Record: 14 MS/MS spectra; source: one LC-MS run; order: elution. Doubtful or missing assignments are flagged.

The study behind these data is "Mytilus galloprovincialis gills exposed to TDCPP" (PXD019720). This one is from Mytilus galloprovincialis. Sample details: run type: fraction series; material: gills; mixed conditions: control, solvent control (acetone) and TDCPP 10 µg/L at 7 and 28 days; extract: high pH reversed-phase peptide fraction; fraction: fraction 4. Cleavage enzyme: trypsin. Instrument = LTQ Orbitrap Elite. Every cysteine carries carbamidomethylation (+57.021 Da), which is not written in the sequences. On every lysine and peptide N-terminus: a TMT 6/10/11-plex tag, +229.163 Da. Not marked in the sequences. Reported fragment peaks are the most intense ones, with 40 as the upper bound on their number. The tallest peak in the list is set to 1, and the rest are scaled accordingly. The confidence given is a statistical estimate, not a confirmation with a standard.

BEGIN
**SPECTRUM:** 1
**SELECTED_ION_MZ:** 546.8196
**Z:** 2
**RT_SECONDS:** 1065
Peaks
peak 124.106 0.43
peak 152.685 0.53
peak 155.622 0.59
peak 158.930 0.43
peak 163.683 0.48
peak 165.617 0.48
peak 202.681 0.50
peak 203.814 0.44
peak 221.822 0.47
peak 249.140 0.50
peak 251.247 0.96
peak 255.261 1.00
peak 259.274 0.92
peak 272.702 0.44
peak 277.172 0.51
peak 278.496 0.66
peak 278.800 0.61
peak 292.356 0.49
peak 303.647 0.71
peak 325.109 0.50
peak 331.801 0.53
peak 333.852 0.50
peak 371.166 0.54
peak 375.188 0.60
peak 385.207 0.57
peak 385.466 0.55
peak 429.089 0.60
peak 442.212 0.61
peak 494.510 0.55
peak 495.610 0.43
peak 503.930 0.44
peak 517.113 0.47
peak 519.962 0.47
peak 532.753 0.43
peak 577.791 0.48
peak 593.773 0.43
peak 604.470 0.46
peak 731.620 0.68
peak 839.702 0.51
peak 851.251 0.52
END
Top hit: not identified
Measured neutral mass: 1091.625 Da

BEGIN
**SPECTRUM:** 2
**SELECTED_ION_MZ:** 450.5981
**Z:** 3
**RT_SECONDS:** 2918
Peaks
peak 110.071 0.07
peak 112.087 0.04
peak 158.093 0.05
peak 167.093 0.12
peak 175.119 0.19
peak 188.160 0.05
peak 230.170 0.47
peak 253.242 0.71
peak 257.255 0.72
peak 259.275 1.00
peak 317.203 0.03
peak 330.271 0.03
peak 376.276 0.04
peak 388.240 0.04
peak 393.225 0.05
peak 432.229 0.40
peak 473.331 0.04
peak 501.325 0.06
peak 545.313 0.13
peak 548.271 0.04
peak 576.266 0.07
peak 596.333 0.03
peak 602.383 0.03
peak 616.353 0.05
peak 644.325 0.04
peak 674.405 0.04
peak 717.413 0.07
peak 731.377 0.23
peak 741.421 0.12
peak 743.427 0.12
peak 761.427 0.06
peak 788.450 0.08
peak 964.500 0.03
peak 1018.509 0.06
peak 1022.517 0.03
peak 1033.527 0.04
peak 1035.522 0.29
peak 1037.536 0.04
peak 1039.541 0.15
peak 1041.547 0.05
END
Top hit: SDLADKSR
Match confidence: 95%
Cleavages seen: 6 of 7; Protein: 14-3-3 protein gamma/eta (MGAL_10B084759, A0A8B6CDR3); Protein's organism: Mytilus galloprovincialis; Measured neutral mass: 1348.772 Da; Residues the ladder does not order: K6-S7
Labelled peaks: 112.087 is immonium R-NH3 | 158.093 is y1-NH3 | 175.119 is y1 | 230.170 is intact tag | 317.203 is b1 | 432.229 is b2 | 545.313 is b3 | 602.383 is y3-NH3 | 616.353 is b4 | 717.413 is y4-NH3 | 731.377 is b5 | 788.450 is y5-NH3

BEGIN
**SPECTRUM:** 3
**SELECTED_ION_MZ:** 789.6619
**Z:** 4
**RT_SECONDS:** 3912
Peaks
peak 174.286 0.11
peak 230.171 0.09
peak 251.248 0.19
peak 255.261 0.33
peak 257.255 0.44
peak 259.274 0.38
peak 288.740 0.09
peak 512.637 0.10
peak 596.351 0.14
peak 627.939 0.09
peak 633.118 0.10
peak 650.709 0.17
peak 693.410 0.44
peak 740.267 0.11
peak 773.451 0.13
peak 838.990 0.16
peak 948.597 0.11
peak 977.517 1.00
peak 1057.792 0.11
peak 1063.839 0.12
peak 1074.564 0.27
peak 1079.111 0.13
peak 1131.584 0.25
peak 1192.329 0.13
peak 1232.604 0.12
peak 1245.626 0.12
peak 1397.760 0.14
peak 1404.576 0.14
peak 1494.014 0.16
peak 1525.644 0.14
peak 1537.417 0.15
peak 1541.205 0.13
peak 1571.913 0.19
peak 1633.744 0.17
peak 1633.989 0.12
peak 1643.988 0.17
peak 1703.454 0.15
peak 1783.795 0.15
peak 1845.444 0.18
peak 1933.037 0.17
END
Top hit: unknown
Measured neutral mass: 3154.618 Da

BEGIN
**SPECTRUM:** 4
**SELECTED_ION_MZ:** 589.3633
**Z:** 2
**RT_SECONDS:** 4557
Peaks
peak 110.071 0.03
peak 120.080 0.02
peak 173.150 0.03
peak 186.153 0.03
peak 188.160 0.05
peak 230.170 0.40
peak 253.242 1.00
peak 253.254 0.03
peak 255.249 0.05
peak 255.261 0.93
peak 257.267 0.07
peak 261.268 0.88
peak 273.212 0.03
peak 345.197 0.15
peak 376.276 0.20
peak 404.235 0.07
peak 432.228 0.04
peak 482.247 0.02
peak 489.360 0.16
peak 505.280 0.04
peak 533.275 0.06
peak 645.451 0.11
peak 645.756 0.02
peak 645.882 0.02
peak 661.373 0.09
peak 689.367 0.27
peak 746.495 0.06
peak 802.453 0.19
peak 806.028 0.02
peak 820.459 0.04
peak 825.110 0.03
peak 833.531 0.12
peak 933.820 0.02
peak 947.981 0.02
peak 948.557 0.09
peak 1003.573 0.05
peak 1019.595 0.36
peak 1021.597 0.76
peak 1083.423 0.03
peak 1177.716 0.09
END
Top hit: no peptide assigned
Measured neutral mass: 1176.712 Da

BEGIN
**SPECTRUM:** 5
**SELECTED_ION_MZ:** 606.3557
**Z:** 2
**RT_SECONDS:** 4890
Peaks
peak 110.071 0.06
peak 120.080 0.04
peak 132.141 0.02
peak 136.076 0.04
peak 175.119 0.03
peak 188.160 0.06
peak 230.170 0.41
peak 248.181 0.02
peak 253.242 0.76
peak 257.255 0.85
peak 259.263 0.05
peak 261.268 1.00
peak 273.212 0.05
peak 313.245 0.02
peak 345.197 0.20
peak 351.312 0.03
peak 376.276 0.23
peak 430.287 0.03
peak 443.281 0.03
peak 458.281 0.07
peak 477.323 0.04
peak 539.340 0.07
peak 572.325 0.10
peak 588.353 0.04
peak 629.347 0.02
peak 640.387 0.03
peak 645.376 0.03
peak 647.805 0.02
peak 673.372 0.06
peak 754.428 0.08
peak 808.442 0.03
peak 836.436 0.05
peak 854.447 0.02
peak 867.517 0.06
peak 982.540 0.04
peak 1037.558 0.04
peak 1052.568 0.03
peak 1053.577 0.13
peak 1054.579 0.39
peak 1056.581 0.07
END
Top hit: no confident match
Measured neutral mass: 1210.697 Da

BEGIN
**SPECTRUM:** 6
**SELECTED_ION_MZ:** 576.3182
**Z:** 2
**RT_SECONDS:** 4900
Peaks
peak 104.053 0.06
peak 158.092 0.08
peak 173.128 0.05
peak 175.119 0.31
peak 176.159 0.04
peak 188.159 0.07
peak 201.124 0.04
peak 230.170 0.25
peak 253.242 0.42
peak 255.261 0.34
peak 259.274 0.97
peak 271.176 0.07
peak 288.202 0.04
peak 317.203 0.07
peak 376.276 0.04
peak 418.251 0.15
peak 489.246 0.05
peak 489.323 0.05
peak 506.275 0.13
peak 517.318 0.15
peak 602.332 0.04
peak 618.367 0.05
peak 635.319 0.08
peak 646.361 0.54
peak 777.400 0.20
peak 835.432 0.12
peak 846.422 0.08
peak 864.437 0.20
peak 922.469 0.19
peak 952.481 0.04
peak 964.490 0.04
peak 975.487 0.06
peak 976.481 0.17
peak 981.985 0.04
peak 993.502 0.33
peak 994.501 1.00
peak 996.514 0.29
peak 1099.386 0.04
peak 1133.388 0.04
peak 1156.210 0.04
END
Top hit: STVEM(+15.99)ALR
Match confidence: 90%
Cleavages seen: 6 of 7; Protein: Putative C1q domain containing protein MgC1q21 (MgC1q21, F0V458); Protein's organism: Mytilus galloprovincialis; Measured neutral mass: 1150.622 Da; Residues the ladder does not order: M5-A6
Labelled peaks: 104.053 is immonium M | 158.092 is y1-NH3 | 175.119 is y1 | 230.170 is intact tag | 271.176 is y2-NH3 | 288.202 is y2 | 317.203 is b1 | 418.251 is b2 | 489.246 is y4-NH3 | 489.323 is a3 | 506.275 is y4 | 517.318 is b3 | 618.367 is a4 | 635.319 is y5 | 646.361 is b4 | 835.432 is y7 | 846.422 is b6-H2O | 864.437 is b6

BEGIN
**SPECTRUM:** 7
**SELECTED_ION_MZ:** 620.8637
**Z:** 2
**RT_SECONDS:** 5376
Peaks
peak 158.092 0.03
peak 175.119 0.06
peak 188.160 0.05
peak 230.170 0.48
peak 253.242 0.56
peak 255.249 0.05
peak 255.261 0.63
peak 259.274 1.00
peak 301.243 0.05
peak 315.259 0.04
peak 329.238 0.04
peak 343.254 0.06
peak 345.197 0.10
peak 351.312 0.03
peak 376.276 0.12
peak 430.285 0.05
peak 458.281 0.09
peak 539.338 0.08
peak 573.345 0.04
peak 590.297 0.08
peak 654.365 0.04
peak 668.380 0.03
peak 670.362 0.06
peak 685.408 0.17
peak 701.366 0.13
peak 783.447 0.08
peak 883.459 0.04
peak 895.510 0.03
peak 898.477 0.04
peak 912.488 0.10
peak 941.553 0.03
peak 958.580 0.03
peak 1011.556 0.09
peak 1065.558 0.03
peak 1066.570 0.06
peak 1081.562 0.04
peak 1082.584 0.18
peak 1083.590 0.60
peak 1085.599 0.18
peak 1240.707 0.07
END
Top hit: VELGGPVGGAR
Match confidence: 90%
Cleavages seen: 5 of 10; Protein: Bardet-Biedl syndrome 7 protein homolog (MGAL_10B086114, A0A8B6DGB7); Protein's organism: Mytilus galloprovincialis; Measured neutral mass: 1239.713 Da; Residues the ladder does not order: P6-A10
Labelled peaks: 158.092 is y1-NH3 | 175.119 is y1 | 230.170 is intact tag | 301.243 is a1 | 329.238 is b1 | 430.285 is a2 | 458.281 is b2 | 670.362 is y8 | 685.408 is b5 | 783.447 is y9 | 912.488 is y10

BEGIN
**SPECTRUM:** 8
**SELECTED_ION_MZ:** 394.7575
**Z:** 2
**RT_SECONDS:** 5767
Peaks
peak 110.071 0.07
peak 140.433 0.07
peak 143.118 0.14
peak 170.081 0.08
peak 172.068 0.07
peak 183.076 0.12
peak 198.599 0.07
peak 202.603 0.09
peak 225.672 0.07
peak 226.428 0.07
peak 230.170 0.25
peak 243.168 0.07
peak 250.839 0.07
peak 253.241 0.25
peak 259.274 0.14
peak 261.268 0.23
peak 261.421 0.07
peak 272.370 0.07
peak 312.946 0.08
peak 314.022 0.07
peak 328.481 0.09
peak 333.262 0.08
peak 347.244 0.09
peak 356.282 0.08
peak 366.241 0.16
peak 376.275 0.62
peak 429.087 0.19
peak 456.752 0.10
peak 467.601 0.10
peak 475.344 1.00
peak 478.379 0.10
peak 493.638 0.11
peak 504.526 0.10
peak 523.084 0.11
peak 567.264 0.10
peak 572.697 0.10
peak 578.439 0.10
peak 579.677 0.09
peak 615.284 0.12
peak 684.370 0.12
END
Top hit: unidentified
Measured neutral mass: 787.500 Da

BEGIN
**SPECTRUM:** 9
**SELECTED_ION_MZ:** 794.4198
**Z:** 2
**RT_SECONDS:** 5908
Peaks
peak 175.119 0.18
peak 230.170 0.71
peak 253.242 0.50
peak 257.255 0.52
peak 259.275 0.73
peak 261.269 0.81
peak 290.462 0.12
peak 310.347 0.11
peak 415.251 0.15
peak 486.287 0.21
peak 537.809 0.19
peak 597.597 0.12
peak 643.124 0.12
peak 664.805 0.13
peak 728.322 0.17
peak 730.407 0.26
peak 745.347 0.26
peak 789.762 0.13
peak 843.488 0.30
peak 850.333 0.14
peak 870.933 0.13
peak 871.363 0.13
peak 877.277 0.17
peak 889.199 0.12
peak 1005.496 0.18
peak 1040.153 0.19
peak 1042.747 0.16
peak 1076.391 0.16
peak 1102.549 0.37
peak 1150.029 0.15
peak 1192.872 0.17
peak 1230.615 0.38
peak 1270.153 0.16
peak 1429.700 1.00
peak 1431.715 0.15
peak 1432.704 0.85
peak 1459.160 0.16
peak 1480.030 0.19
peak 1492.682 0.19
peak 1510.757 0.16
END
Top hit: QGAPFLPSQEER
Match confidence: 95%
Cleavages seen: 7 of 11; Protein: MYND-type domain-containing protein (MGAL_10B087247, A0A8B6FE35); Protein's organism: Mytilus galloprovincialis; Measured neutral mass: 1586.825 Da; Residues the ladder does not order: P7-E11
Labelled peaks: 175.119 is y1 | 230.170 is intact tag | 415.251 is b2 | 486.287 is b3 | 728.322 is y6-NH3 | 730.407 is b5 | 745.347 is y6 | 843.488 is b6 | 1005.496 is y8 | 1102.549 is y9 | 1230.615 is y11

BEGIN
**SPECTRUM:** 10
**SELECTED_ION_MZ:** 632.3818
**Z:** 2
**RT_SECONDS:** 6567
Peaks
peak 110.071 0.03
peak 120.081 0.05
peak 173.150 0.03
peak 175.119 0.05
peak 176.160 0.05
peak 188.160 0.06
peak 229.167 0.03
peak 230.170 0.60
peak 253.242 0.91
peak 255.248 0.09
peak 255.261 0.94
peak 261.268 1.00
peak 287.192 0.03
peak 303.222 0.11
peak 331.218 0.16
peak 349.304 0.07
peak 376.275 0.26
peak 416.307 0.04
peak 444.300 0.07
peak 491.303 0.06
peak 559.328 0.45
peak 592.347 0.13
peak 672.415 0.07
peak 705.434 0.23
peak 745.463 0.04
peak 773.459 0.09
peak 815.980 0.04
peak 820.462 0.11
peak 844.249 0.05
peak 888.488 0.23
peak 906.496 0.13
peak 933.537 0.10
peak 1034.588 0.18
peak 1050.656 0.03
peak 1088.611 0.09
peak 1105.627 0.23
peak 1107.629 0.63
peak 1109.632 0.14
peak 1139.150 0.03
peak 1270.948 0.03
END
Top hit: TLDLTDK
Match confidence: 95%
Cleavages seen: 6 of 6; Measured neutral mass: 1262.749 Da; Residues the ladder does not order: none
Labelled peaks: 230.170 is intact tag | 303.222 is a1 | 331.218 is b1 | 376.275 is y1 | 416.307 is a2 | 444.300 is b2 | 491.303 is y2 | 559.328 is b3 | 592.347 is y3 | 672.415 is b4 | 705.434 is y4 | 745.463 is a5 | 773.459 is b5 | 820.462 is y5 | 888.488 is b6 | 933.537 is y6

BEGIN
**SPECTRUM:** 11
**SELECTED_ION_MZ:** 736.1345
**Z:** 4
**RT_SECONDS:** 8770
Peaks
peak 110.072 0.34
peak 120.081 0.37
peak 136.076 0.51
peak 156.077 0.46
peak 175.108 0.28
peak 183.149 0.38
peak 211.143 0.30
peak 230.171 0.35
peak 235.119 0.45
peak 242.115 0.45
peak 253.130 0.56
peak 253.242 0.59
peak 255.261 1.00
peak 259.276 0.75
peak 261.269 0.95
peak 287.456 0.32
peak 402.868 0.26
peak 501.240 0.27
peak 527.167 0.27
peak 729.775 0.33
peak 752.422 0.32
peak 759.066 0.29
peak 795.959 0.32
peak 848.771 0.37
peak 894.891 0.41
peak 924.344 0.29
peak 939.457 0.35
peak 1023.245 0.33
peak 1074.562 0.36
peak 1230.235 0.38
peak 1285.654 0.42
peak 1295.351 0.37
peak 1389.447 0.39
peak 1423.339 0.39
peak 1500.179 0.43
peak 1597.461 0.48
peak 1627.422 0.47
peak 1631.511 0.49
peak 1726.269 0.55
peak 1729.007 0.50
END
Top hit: no peptide assigned
Measured neutral mass: 2940.509 Da

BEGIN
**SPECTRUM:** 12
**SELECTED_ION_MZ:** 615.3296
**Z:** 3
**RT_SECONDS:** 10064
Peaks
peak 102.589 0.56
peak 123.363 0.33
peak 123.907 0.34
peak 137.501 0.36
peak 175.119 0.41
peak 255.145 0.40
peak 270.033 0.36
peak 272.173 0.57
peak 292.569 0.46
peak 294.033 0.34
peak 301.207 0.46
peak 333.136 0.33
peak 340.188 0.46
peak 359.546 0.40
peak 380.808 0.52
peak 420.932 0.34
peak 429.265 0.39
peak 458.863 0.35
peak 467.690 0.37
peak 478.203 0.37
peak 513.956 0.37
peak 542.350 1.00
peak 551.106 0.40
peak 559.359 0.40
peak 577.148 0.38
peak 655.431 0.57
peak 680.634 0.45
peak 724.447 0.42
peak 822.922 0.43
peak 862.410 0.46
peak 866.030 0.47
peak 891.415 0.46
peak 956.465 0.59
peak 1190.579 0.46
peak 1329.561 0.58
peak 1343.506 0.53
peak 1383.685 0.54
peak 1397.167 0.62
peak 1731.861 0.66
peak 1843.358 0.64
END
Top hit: AQILSNPFDDIEPR
Match confidence: 90%
Cleavages seen: 7 of 13; Protein: Spliceosome-associated protein CWC27 homolog (MGAL_10B035785, A0A8B6HQH6); Protein's organism: Mytilus galloprovincialis; Measured neutral mass: 1842.967 Da; Residues the ladder does not order: S5-P7, F8-E12
Labelled peaks: 175.119 is y1 | 255.145 is y2-NH3 | 272.173 is y2 | 301.207 is b1 | 340.188 is internal IEP | 429.265 is b2 | 542.350 is b3 | 655.431 is b4 | 724.447 is b5-H2O | 891.415 is y7

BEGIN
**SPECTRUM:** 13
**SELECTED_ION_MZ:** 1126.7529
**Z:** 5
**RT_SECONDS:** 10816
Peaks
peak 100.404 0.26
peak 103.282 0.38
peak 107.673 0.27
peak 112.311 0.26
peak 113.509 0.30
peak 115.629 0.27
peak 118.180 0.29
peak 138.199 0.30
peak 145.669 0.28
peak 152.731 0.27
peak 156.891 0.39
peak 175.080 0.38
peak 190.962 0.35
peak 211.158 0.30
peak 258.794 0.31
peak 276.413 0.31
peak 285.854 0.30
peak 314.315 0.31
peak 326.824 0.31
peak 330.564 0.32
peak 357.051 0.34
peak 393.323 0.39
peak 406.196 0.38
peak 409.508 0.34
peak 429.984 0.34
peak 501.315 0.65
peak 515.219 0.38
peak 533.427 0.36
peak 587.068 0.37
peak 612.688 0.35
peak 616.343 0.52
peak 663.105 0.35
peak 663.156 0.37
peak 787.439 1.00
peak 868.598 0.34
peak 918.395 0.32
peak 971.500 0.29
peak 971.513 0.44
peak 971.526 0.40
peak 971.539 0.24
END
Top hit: none found
Measured neutral mass: 5628.728 Da

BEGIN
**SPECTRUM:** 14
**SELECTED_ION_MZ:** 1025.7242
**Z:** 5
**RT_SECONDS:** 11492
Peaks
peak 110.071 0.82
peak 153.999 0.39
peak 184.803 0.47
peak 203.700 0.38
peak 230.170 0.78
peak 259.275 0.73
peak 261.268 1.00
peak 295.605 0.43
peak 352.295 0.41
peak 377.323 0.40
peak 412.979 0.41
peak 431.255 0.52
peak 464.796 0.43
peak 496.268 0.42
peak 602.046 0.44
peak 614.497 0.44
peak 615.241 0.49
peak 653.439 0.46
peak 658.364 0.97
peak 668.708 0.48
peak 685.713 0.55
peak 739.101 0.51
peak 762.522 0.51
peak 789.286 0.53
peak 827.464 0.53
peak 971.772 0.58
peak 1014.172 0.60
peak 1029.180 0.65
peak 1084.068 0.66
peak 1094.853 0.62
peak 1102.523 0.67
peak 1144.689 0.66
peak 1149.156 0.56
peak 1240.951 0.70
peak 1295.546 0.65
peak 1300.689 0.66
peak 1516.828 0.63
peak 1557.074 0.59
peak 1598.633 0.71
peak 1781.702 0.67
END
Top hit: no reliable match
Measured neutral mass: 5123.585 Da